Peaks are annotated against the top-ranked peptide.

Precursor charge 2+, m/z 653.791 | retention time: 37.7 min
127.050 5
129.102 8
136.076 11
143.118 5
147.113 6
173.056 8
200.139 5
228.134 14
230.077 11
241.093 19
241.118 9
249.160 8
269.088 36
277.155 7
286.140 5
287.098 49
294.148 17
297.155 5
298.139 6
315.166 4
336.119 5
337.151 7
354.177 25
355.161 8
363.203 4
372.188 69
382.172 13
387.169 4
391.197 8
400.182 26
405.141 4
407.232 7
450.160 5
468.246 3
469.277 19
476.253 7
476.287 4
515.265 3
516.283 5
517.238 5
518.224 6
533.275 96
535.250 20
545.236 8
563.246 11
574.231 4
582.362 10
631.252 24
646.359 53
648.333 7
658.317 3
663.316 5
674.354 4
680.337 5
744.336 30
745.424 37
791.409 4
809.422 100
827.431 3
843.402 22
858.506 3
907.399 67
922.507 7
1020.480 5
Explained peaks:
- 129.102: y1-H2O
- 136.076: imm Y
- 147.113: y1
- 173.056: b2
- 228.134: int. GGI
- 230.077: b3
- 249.160: int. IY-CO
- 269.088: b4-H2O
- 277.155: int. IY
- 287.098: b4
- 294.148: y2
- 372.188: a5
- 382.172: b5-H2O
- 391.197: int. GGIY
- 400.182: b5
- 407.232: y3
- 476.253: y4-H3PO4
- 533.275: y5-H3PO4
- 535.250: a6
- 545.236: b6-H2O
- 563.246: b6
- 574.231: y4
- 631.252: y5
- 646.359: y6-H3PO4
- 658.317: b7-H2O
- 680.337: y6-CH4SO
- 744.336: y6
- 809.422: y7-H3PO4
- 843.402: y7-CH4SO
- 907.399: y7
- 922.507: y8-H3PO4
- 1020.480: y8
Top candidate: GDGGIYIGS(+79.97)IM(+15.99)K
Conf.: 0.99
Modifications: phosphorylation on S9 and oxidation on M11
Elemental formula: C53H88N13O21PS
Monoisotopic mass: 1305.5676 Da
Matched intensity: 76%
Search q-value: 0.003
Residues whose order the peaks leave open: G1-D2

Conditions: The sample originates from Homo sapiens. Sample conditions: strain: HEK293; material: immunoprecipitated FLAG-DVL3 gel band from cells; genotype: FLAG-DVL3 overexpression; extract: TiO2 phosphopeptide enrichment; method: nanoLC-MS/MS DDA HCD, 65 min gradient. The enzyme used for digestion was trypsin. The data were collected using HCD fragmentation.